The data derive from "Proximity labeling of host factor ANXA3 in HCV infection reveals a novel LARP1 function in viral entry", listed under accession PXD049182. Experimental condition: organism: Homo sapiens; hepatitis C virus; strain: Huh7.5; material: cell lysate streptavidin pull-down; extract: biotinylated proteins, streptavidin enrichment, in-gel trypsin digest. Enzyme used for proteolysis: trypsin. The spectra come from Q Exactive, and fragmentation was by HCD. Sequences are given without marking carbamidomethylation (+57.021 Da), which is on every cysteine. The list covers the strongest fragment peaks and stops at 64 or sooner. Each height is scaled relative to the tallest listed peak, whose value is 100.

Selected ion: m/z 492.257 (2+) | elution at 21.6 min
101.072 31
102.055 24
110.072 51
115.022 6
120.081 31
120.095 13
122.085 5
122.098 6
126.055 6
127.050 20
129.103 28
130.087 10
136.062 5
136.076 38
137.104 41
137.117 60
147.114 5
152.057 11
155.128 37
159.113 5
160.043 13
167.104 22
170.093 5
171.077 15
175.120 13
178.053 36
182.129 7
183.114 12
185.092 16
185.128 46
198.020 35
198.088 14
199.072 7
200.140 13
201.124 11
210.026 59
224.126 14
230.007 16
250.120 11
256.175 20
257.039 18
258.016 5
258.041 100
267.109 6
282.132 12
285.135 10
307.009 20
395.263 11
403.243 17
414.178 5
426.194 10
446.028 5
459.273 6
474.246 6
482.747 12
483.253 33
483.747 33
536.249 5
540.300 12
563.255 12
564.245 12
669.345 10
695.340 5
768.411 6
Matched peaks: 155.13 -> y1+ +K(+8); 256.18 -> y2+ +T; 403.24 -> y3+ +F; 540.30 -> y4+ +H; 669.35 -> y5+ +E; 768.41 -> y6+ +V; 137.12 -> y1-H2O+; 198.09 -> b2-H2O+; 199.07 -> b2-NH3+; 426.19 -> b4-H2O+; 563.26 -> b5-H2O+; 564.25 -> b5-NH3+; 282.13 -> b5-H2O++; 101.07 -> a1+; 483.25 -> precursor-H2O++; 483.75 -> precursor-NH3++; 414.18 -> int EHF; 102.06 -> Imm-E; 110.07 -> Imm-H; 120.08 -> Imm-F
Leading candidate: QSVEHFTK(+8)
How sure: 0.99
Other candidates: none close
Modified residues: a heavy SILAC label on K8
Calculated monoisotopic mass: 982.4963 Da
Explained intensity: 37%
Bonds covered: 6 of 7
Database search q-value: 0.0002
Order not shown by the fragments: Q1-S2